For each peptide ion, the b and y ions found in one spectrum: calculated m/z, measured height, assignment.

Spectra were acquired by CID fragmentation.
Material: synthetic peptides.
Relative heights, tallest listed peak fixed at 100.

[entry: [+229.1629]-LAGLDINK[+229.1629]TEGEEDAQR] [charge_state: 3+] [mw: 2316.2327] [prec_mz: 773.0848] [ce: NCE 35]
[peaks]
303.18 : 2 (y2)
343.25 : 17 (b1)
374.21 : 74 (y3)
414.29 : 15 (b2)
471.31 : 11 (b3)
489.24 : 17 (y4)
584.40 : 9 (b4)
618.28 : 17 (y5)
692.93 : 13 (b9++)
696.35 : 9 (y10++)
699.42 : 100 (b5)
747.33 : 4 (y6)
753.37 : 6 (y11++)
757.45 : 26 (b10++)
804.35 : 33 (y7)
809.92 : 89 (y12++)
812.51 : 7 (b6)
850.49 : 24 (b12++)
867.43 : 11 (y13++)
915.01 : 19 (b13++)
926.55 : 6 (b7)
933.39 : 7 (y8)
952.48 : 28 (y15++)
972.52 : 94 (b14++)
988.00 : 26 (y16++)
1008.04 : 19 (b15++)
1034.44 : 11 (y9)
1072.07 : 28 (b16++)

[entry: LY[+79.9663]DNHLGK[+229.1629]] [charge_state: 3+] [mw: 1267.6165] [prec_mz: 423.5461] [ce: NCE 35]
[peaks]
273.69 : 10 (y3++)
342.22 : 3 (y4++)
357.12 : 10 (b2)
362.13 : 73 (b5++)
376.28 : 10 (y1)
399.25 : 33 (y5++)
418.67 : 2 (b6++)
433.30 : 100 (y2)
447.18 : 3 (b7++)
456.76 : 18 (y6++)
472.15 : 15 (b3)
546.38 : 23 (y3)
578.27 : 33 (y7++)
586.19 : 4 (b4)
723.25 : 36 (b5)

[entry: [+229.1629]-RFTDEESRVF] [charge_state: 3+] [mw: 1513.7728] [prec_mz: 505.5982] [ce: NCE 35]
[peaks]
166.09 : 3 (y1)
193.64 : 2 (b1++)
265.15 : 1 (y2)
317.70 : 4 (b3++)
375.21 : 100 (b4++)
386.27 : 1 (b1)
421.26 : 3 (y3)
439.73 : 16 (b5++)
441.20 : 5 (y7++)
491.73 : 9 (y8++)
508.29 : 8 (y4)
547.77 : 5 (b7++)
625.82 : 1 (b8++)
634.39 : 1 (b3)
637.33 : 11 (y5)
749.41 : 4 (b4)
766.37 : 29 (y6)
881.40 : 2 (y7)

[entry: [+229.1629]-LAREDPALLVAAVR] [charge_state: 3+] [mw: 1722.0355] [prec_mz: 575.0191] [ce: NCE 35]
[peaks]
285.70 : 1 (b3++)
350.22 : 2 (b4++)
407.73 : 100 (b5++)
515.33 : 1 (y5)
604.86 : 1 (b9++)
654.40 : 1 (b10++)
689.92 : 2 (b11++)
725.43 : 2 (b12++)
909.59 : 32 (y9)
911.51 : 3 (b6)

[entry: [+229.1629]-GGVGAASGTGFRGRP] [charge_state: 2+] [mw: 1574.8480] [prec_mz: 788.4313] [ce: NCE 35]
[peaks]
329.19 : 1 (y3)
344.21 : 2 (b2)
443.28 : 4 (b3)
500.30 : 3 (b4)
571.34 : 4 (b5)
616.83 : 1 (y13++)
624.34 : 4 (b12++)
642.38 : 3 (b6)
645.34 : 1 (y14++)
652.85 : 4 (b13++)
689.38 : 1 (y6)
729.41 : 3 (b7)
730.90 : 100 (b14++)
887.48 : 2 (b9)
944.50 : 1 (b10)
1091.57 : 1 (b11)
1133.58 : 1 (y12)
1247.67 : 4 (b12)
1304.69 : 1 (b13)